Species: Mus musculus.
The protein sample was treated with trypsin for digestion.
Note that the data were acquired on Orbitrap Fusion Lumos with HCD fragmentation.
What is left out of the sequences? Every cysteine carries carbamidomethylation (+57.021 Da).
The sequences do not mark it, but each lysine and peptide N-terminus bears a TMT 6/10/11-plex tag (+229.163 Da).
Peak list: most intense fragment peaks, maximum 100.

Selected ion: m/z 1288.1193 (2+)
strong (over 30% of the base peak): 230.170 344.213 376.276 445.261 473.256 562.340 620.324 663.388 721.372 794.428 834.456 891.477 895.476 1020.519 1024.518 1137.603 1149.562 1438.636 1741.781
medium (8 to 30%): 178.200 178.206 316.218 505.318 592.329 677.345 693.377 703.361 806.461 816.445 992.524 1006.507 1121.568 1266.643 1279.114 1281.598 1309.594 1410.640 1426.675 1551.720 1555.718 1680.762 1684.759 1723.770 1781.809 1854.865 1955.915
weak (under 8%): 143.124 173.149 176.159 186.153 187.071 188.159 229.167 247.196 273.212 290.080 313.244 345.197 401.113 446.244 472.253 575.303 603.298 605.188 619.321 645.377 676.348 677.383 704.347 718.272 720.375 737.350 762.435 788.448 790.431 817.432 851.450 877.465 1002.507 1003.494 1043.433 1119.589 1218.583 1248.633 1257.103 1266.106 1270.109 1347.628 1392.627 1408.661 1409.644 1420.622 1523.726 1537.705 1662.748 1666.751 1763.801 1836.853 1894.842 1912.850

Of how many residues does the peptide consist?
A total of 18 residues.

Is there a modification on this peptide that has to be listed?
No.

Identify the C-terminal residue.
Lysine [K].

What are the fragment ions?
  376.276 y1 +K
  505.318 y2 +E
  562.340 y3 +G
  663.388 y4 +T
  794.428 y5 +M
  895.476 y6 +T
  1024.518 y7 +E
  1137.603 y8 +L
  1266.643 y9 +E
  1426.675 y10 +C
  1555.718 y11 +E
  1684.759 y12 +E
  1741.781 y13 +G
  1854.865 y14 +L
  1955.915 y15 +T
  344.213 b1 +N
  473.256 b2 +E
  620.324 b3 +F
  721.372 b4 +T
  834.456 b5 +L
  891.477 b6 +G
  1020.519 b7 +E
  1149.562 b8 +E
  1309.594 b9 +C
  1438.636 b10 +E
  1551.720 b11 +L
  1680.762 b12 +E
  1781.809 b13 +T
  1912.850 b14 +M
  645.377 y4-18
  877.465 y6-18
  1006.507 y7-18
  1119.589 y8-18
  1248.633 y9-18
  1408.661 y10-18
  1409.644 y10-17
  1537.705 y11-18
  1666.751 y12-18
  1723.770 y13-18
  1836.853 y14-18
  603.298 b3-17
  703.361 b4-18
  704.347 b4-17
  816.445 b5-18
  817.432 b5-17
  1002.507 b7-18
  1003.494 b7-17
  1420.622 b10-18
  1662.748 b12-18
  1763.801 b13-18
  1894.842 b14-18
  316.218 a1
  445.261 a2
  592.329 a3
  693.377 a4
  806.461 a5
  992.524 a7
  1121.568 a8
  1281.598 a9
  1410.640 a10
  1523.726 a11
  1279.114 precursor-18^2
  187.071 int GE
  290.080 int EC
  230.170 intact tag

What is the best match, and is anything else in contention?
NEFTLGEECELETMTGEK (confidence 99%)